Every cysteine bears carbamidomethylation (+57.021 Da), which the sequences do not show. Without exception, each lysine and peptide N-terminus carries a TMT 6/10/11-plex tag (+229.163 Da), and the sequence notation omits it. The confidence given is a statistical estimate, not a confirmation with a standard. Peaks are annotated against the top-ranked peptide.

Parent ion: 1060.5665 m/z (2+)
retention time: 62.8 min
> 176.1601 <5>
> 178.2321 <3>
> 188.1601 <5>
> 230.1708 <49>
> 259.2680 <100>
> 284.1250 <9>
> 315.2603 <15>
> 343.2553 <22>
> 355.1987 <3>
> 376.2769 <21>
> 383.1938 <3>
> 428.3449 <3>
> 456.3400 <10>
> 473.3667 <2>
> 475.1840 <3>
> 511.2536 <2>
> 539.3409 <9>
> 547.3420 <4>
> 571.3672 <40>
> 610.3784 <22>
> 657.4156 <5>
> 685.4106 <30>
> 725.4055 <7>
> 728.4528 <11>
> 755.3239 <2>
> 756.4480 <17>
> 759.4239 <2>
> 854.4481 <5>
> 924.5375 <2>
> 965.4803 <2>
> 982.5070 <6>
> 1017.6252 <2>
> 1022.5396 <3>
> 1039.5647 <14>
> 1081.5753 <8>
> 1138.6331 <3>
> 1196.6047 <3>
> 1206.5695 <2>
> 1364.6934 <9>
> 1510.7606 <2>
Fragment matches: y_1 +K at 376.28, y_2 +Y at 539.34, y_3 +A at 610.38, y_4 +D at 725.41, y_5 +E at 854.45, y_6 +Q at 982.51, y_7 +V at 1081.58, y_8 +D at 1196.60, y_10 +PA at 1364.69, b_1 +L at 343.26, b_2 +L at 456.34, b_3 +D at 571.37, b_4 +N at 685.41, b_5 +A at 756.45, b_7 +PA at 924.54, b_8 +D at 1039.56, b_9 +V at 1138.63, b_12 +QED at 1510.76, y_6-NH3 at 965.48, b_8-NH3 at 1022.54, a_1 at 315.26, a_2 at 428.34, a_4 at 657.42, a_5 at 728.45, int(PAD) at 284.13, int(PADV) at 383.19, int(PADVQ) at 511.25, tag ion at 230.17
Hits: {"LLDNAPADVQEDAYK": "99%"}
Elemental formula: C88[13C]8H152N20[15N]2O31
Explained intensity: 71%

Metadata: Derived from Bacillus subtilis PY79. Experimental condition: strain: PY79; material: mature spores; extract: high pH reversed-phase peptide fraction; fraction: 1. Cleaved with trypsin. Acquisition instrument: Orbitrap Fusion.